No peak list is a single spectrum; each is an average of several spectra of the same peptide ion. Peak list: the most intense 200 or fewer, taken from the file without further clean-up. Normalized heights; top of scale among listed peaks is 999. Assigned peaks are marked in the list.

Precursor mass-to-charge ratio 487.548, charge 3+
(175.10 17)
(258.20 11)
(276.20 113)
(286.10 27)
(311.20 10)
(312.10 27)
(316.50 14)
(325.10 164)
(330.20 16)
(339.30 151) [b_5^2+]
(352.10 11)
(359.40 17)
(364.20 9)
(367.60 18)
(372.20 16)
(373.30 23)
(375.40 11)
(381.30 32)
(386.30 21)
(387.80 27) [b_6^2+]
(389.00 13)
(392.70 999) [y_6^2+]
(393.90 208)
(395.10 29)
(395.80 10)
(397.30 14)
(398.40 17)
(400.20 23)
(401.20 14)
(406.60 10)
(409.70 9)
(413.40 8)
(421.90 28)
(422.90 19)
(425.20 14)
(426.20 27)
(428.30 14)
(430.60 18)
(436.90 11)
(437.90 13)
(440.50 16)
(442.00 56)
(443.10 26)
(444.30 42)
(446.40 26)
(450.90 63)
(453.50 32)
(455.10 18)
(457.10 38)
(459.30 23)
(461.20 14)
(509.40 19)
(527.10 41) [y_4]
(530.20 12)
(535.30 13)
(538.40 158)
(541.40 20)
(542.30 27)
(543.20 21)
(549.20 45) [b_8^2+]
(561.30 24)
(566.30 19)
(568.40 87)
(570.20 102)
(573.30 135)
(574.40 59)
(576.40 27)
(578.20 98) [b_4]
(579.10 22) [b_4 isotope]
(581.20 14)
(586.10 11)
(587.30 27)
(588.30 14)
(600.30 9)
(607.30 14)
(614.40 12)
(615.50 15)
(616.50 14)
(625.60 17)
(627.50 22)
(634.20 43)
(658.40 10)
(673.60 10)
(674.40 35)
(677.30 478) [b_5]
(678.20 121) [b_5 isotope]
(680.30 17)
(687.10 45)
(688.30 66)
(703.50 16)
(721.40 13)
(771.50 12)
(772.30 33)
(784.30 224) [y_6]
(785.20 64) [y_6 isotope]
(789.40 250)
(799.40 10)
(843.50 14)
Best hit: YREEVPC(cam)YC(cam)GK (0.99)
PTMs: carbamidomethylation on C7 and carbamidomethylation on C9
Molecular formula: C62H93N17O20S2
Share of listed intensity explained: 44%
From protein: Fructokinase (mak, P23917)
Order not shown by the fragments: Y1-E4, C9-K11

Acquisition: Sample organism: Escherichia coli. For these spectra the fragmentation method was CID. Fragments were measured at unit resolution, so match them within 0.5 m/z.